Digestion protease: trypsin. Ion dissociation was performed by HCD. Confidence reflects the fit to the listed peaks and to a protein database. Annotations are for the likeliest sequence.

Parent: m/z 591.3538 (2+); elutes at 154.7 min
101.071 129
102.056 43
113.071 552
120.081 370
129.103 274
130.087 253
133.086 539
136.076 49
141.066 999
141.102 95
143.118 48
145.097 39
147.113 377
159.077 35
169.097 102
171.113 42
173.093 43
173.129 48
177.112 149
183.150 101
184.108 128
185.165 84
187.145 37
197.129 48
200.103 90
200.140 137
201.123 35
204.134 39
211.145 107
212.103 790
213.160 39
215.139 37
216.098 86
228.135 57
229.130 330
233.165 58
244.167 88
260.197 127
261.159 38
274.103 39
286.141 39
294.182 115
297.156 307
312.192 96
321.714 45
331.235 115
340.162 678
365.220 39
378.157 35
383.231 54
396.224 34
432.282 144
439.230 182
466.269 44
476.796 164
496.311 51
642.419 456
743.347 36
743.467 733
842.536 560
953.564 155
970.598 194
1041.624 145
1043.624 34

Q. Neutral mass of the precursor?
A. 1180.693 Da, the result of (m/z minus 1.00728) times 2.

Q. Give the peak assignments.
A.
  147.113 y_1
  260.197 y_2
  331.235 y_3
  432.282 y_4
  642.419 y_6
  321.714 y_6++
  743.467 y_7
  842.536 y_8
  970.598 y_9
  1041.624 y_10
  141.066 b_1
  212.103 b_2
  340.162 b_3
  439.230 b_4
  129.103 y_1-H2O
  130.087 y_1-NH3
  953.564 y_9-NH3
  476.796 y_9-H2O++
  113.071 a_1
  184.108 a_2
  145.097 int. TA-CO
  173.093 int. TA
  173.129 int. VT-CO
  183.150 int. PL-CO
  187.145 int. LT-CO
  197.129 int. LT-H2O
  200.103 int. AQ
  200.140 int. QV-CO
  201.123 int. VT
  211.145 int. PL
  215.139 int. LT
  228.135 int. QV
  294.182 int. TPL-H2O
  312.192 int. TPL
  383.231 int. PLTA
  496.311 int. PLTAL
  101.071 Imm-Q

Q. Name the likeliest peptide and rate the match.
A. (+43.01)-PAQVTPLTALK
Match confidence: highly likely

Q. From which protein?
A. Cytosolic 10-formyltetrahydrofolate dehydrogenase (ALDH1L1, O75891), residues 598 to 608 (shared; other genes: 1).